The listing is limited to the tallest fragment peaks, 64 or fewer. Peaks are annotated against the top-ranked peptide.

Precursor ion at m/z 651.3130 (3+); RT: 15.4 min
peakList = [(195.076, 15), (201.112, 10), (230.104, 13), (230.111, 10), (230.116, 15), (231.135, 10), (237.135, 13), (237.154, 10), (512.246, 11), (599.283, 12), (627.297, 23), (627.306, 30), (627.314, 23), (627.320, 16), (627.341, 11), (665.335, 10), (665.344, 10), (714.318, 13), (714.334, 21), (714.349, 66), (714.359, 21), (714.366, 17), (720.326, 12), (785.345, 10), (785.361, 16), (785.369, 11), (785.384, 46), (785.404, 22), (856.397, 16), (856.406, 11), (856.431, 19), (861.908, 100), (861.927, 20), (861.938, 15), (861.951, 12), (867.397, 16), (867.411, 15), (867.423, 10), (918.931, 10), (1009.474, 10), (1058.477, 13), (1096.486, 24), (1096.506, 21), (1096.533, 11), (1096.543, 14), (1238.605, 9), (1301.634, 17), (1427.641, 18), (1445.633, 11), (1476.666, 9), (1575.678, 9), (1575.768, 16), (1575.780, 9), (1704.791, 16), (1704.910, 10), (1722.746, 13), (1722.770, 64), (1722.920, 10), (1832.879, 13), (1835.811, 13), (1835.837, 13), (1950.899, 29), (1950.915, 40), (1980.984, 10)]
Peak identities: y5 at 627.306, y6 at 714.349, y7 at 785.384, y8 at 856.406, y10 at 1058.477, y13 at 1476.666, y14 at 1575.768, y15++ at 861.908, b2 at 230.116, b9 at 1096.506, b16++ at 918.931, y4-H2O at 512.246, y15-H2O at 1704.791, y16-H2O at 1832.879
Candidate peptides: {"TQFVRFDSDAASPREEP": "high"}
Theoretical neutral mass: 1950.9072 Da | Error: +5.1 ppm | Share of listed intensity explained: 33% | Backbone bonds with an ion: 9 of 16 | Observed mass: 1950.917 Da | Order not fixed by the main ion series: T1-Q2, R5-D7, S8-D9, P13-E16

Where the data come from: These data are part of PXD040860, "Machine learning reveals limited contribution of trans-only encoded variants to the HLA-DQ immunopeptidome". The sample material stems from Homo sapiens. Conditions of this sample: run type: fraction series; strain: IHW09023; material: HLA-homozygous B lymphoblastoid cells; medium: RPMI with 15% fetal bovine serum and sodium pyruvate; extract: HLA-DQ-bound peptides (SPVL3 antibody affinity eluate); fraction: RP-HPLC fraction 20. Prep note: protease digestion skipped. The instrument was TripleTOF 5600.